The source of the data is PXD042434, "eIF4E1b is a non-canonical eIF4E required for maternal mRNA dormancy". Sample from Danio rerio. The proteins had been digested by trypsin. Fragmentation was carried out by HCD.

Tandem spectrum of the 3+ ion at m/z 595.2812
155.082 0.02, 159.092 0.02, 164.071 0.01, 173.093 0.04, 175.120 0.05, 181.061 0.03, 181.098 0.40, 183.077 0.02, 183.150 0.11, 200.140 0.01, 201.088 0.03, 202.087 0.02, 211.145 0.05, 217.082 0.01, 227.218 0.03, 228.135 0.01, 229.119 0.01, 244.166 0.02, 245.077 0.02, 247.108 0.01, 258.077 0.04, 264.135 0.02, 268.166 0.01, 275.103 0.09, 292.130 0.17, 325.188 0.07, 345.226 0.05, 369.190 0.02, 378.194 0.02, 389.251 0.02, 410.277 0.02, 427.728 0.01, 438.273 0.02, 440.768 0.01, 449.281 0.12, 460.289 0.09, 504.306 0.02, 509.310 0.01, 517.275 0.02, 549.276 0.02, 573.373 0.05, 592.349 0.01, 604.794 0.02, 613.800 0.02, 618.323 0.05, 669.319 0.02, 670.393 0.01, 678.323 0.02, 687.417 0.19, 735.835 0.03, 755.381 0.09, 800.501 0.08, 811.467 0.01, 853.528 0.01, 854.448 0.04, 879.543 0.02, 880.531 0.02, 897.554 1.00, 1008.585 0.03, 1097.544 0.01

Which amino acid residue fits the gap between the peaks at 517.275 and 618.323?
With a residue mass of 101.048, threonine (T) matches the gap of 101.048.

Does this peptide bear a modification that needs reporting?
Modifications to report: none.

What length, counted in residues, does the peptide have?
A total of 16 residues.

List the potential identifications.
EALDEEGWVHTGDIGR (99%)

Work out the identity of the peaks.
  755.381 y7+
  175.120 y1+
  618.323 y6+
  345.226 y3+
  173.093 a2+
  854.448 y8+
  201.088 b2+
  735.835 y13++
  378.194 y7++
  517.275 y5+
  183.077 b2-H2O+
  678.323 y12++
  669.319 y12-H2O++
  549.276 y10++
  159.092 W immonium
  369.190 y7-H2O++
  613.800 y11++
  604.794 y11-H2O++
  1097.544 y10+
  427.728 y8++
Likely co-fragmented peptide: YQPLNIATIR/2 at m/z 594.84, with b2+ 292.130, y3+ 389.251, y4+ 460.289, y5+ 573.373, y6+ 687.417, y7+ 800.501, y8+ 897.554